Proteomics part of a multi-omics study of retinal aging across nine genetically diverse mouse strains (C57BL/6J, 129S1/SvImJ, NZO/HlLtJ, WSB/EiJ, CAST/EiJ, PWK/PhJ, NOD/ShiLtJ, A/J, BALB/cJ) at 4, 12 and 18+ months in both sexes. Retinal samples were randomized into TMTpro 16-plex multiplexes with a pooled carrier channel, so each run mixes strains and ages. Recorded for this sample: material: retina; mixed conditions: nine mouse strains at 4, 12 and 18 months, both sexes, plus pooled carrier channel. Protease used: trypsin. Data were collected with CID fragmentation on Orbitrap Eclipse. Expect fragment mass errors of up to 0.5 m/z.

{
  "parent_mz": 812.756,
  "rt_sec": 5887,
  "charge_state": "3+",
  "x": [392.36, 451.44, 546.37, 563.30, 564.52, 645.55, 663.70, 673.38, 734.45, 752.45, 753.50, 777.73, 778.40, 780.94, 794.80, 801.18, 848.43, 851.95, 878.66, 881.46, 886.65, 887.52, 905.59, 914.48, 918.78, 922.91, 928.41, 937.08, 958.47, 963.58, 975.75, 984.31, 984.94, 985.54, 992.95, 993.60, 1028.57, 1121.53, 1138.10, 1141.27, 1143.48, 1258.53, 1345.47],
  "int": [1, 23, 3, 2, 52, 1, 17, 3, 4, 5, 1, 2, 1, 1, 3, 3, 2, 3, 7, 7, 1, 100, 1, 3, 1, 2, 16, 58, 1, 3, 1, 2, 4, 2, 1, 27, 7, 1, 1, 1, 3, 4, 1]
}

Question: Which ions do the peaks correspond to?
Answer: 451.44 = y(1), 564.52 = y(2), 663.70 = y(3), 673.38 = b(9)++, 752.45 = b(4), 753.50 = b(4) isotope, 794.80 = b(11)++, 848.43 = y(5), 851.95 = b(12)++, 878.66 = b(13)-H2O++, 881.46 = b(5), 887.52 = b(13)++, 928.41 = b(14)-H2O++ or b(14)-NH3++, 937.08 = b(14)++, 963.58 = y(6), 993.60 = b(15)++, 1028.57 = b(6), 1143.48 = b(7), 1258.53 = b(8)

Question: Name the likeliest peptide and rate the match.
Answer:
  (tmtpro)-SFNVEFDDSQDNAVLK(tmtpro), very high, 99%

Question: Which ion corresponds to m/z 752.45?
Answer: It is b(4) at m/z 752.45: the first 4 residues (SFNV), charge 1+.

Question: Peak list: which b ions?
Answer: b4, b5, b6, b7, b8, b9, b11, b12, b13, b14 and b15.